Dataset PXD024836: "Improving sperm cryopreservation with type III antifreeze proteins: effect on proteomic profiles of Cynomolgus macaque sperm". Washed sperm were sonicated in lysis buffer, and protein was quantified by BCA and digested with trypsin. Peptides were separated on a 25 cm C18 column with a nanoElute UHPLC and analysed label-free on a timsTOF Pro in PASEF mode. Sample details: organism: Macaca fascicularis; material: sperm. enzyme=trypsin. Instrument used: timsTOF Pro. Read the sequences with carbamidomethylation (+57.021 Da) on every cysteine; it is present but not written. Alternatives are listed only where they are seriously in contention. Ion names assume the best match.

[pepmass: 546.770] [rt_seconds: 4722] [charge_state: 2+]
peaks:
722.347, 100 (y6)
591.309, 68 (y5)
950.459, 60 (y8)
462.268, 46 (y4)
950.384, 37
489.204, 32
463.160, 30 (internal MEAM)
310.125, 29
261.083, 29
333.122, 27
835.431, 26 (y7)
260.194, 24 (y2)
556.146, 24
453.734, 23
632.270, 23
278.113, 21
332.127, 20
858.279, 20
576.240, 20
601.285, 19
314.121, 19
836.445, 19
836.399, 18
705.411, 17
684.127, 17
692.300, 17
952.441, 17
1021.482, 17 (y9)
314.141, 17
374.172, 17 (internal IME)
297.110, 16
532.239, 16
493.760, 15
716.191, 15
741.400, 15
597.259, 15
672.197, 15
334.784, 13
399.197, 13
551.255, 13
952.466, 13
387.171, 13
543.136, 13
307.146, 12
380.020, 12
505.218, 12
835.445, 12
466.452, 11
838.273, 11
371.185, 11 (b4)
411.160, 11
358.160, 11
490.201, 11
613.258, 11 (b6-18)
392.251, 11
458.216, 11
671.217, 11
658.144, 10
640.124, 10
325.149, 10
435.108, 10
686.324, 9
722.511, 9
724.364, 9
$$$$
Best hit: AADIMEAMLK, probability 0.99
Cleavages seen: 7 of 9; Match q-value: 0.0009; Termini: one end was not made by the enzyme; Residues whose order the peaks leave open: A7-M8, L9-K10